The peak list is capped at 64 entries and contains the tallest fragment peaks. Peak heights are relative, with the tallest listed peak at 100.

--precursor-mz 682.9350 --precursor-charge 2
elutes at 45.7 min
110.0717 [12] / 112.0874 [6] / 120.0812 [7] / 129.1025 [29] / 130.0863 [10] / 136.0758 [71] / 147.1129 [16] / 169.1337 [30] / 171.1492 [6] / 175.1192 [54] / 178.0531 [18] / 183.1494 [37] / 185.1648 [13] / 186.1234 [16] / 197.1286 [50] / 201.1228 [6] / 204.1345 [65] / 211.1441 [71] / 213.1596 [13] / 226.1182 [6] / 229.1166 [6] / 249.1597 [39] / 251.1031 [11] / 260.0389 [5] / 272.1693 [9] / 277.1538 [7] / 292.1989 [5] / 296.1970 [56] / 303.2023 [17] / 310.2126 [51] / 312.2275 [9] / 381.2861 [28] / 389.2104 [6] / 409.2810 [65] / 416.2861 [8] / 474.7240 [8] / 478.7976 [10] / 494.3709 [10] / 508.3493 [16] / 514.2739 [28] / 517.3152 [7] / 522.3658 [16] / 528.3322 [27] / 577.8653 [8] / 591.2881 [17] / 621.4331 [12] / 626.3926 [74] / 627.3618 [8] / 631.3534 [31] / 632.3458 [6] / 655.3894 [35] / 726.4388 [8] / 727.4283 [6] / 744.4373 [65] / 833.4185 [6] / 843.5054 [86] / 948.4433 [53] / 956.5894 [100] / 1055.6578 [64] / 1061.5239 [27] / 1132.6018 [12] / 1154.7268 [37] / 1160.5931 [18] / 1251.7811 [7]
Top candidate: LPVVLVINKVDR (99%)
Mods: none
Elemental formula: C63H113N17O16
Theoretical neutral mass: 1363.8551 Da
Intensity explained: 64%
From protein: Large ribosomal subunit assembly factor BipA (typA, Q0RCR8)
Protein positions: 123-134
Protein's organism: Frankia alni
Precursor neutral mass: 1363.855 Da
Residues the ladder does not order: N8-K9, V10-D11
Fragment annotation: 112.0874: imm R-NH3 | 169.1337: int PV-CO | 175.1192: y1 | 183.1494: a2 | 185.1648: int VL-CO | 197.1286: int PV | 211.1441: b2 | 213.1596: int VL | 292.1989: b3-H2O | 296.1970: int PVV | 310.2126: b3 | 312.2275: int VVL | 381.2861: a4 | 389.2104: y3 | 409.2810: b4 | 478.7976: y8²⁺ | 494.3709: a5 | 508.3493: int PVVLV | 522.3658: b5 | 528.3322: y9²⁺ | 577.8653: y10²⁺ | 621.4331: b6 | 626.3926: y11²⁺ | 631.3534: y5 | 744.4373: y6 | 843.5054: y7 | 956.5894: y8 | 1055.6578: y9 | 1154.7268: y10 | 1251.7811: y11

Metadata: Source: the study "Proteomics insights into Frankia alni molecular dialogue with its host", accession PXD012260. Sample: Frankia alni ACN14a. Conditions of this sample: strain: ACN14a. Enzymatic digestion was performed using trypsin. Run on Q Exactive.